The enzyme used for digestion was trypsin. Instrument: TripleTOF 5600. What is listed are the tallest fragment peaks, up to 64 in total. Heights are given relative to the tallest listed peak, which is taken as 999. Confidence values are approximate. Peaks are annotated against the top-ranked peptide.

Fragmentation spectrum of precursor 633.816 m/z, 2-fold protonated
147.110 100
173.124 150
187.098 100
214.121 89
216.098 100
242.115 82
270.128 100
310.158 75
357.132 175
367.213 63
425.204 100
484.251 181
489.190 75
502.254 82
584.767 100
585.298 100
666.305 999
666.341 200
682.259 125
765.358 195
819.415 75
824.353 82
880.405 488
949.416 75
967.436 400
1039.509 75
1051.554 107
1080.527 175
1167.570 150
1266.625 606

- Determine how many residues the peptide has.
  Peptide length = 12 residues.

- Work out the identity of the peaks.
  y1 147.110
y3 425.204
y6 666.305
y8 880.405
y9 967.436
y10 1080.527
y11 1167.570
b5 502.254
y9-H2O 949.416
p 1266.625
internal-PGS 242.115

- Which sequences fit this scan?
  VSLSDVPGSDYK
Confidence in the match: 99%
Other possibilities: n/a

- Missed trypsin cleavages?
  No, none.

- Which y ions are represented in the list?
  y1, y3, y6, y8, y9, y10 and y11.